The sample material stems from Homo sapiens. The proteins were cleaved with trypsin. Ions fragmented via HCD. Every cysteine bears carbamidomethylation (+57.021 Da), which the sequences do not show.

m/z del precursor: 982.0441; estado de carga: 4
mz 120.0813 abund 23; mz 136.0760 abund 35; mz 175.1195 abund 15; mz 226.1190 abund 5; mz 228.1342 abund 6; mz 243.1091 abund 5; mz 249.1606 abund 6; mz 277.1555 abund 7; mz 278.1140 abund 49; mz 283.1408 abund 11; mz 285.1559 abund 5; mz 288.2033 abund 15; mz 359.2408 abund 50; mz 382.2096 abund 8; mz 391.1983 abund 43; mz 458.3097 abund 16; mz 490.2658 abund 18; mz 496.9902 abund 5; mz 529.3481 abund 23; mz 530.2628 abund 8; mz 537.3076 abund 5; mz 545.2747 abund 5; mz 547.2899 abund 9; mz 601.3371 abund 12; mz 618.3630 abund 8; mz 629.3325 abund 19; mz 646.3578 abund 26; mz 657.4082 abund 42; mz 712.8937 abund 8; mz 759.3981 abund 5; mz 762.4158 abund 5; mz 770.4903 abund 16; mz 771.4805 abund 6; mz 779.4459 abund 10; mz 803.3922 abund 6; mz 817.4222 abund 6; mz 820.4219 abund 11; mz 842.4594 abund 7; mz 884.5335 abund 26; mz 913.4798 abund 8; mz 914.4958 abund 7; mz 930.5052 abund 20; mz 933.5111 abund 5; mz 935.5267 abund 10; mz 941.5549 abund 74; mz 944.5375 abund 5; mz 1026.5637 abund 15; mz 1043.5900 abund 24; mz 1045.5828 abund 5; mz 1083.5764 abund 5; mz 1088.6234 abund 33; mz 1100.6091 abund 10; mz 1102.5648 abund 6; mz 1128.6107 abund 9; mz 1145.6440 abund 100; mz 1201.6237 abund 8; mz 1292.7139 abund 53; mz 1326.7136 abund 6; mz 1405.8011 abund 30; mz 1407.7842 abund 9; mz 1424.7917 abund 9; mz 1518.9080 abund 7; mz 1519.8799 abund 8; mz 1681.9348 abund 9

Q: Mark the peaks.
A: 1145.64 is y11, 941.55 is y9, 1292.71 is y12, 359.24 is y3, 278.11 is b2, 391.20 is b3, 657.41 is y6, 136.08 is immonium Y, 1088.62 is y10, 1405.80 is y13, 646.36 is b6, 884.53 is y8, 1043.59 is b10, 529.35 is y5, 120.08 is immonium F, 930.51 is b9, 629.33 is b6-NH3, 490.27 is b4, 770.49 is y7, 458.31 is y4, 175.12 is y1, 1026.56 is b10-NH3, 288.20 is y2, 601.34 is int(PQVYI), 283.14 is int(GPQ), 1100.61 is b11, 1681.93 is y15, 1424.79 is b14, 547.29 is b5, 1128.61 is y11-NH3, 913.48 is b9-NH3, 382.21 is int(GPQV), 618.36 is a6, 530.26 is b5-NH3, 277.16 is int(YI), 249.16 is int(YI-CO), 817.42 is b8, 228.13 is int(NI), 226.12 is int(PQ), 1083.58 is b11-NH3, 285.16 is int(GNL), 537.31 is int(YILF), 243.11 is int(NGA)

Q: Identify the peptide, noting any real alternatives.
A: YNIVGVGNLIGPQVYITTNGAVYILFGFGNIQAVALR (prob. 99%)

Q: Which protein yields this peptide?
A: Protein FAM234B (FAM234B, A2RU67), residues 306 to 342.

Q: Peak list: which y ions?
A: y1, y2, y3, y4, y5, y6, y7, y8, y9, y10, y11, y12, y13 and y15.